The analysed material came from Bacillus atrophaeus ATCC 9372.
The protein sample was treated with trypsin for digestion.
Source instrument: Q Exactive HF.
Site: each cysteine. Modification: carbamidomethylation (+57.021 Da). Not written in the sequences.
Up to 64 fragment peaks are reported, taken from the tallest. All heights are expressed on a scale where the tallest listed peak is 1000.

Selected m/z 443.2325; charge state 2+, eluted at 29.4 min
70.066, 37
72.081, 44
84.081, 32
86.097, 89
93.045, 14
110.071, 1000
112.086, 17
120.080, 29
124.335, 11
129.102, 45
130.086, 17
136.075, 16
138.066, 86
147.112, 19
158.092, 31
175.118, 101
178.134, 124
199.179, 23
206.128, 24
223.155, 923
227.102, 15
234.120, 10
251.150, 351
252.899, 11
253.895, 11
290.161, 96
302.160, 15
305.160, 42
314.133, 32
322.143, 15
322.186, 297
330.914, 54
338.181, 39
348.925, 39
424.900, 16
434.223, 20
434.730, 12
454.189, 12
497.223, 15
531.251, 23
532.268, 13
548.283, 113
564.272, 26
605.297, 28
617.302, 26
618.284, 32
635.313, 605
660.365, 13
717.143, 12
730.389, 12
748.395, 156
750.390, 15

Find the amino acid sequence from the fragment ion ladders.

Neutral precursor mass: 884.450 Da, from m/z 443.2325 at charge 2+.

We read the y series from the C-terminus, starting from water plus a proton (19.018):
y1 175.118: +156.100 = R
y2 322.186: +147.068 = F
y4 548.283: +226.097 = a gap that fits E + P (order open)
y5 635.313: +87.030 = S
y6 748.395: +113.082 = L/I
MH+ minus the last y ion: 137.06 = H

Stepping through the b ions from the N-terminus, beginning from a proton (1.007):
b2 251.150: +250.143 = a gap that fits H + L/I (order open)
b3 338.181: +87.031 = S
b5 564.272: +226.091 = a gap that fits E + P (order open)
Final b -> MH+ less water: 303.18 = a gap that fits F + R (order open)

The steps fix HLS[gap 226.091]FR, where a mass stands for residues that they leave open. L = Leu or Ile.

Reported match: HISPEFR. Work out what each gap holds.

PE weighs 226.095, for the gap of 226.091.
The whole peptide comes to 884.450 Da, against 884.450 measured.

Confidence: very high
Peak annotations: 110.071 [Imm-H], 223.155 [a2], 635.313 [y5], 251.150 [b2], 322.186 [y2], 748.395 [y6], 548.283 [y4], 175.118 [y1], 86.097 [Imm-L/I], 305.160 [y2-NH3], 338.181 [b3], 70.066 [Imm-P], 618.284 [y5-NH3], 314.133 [int. SPE], 158.092 [y1-NH3], 120.080 [Imm-F], 564.272 [b5], 617.302 [y5-H2O], 531.251 [y4-NH3], 434.223 [parent-H2O++], 112.086 [Imm-R-NH3], 227.102 [int. PE], 730.389 [y6-H2O]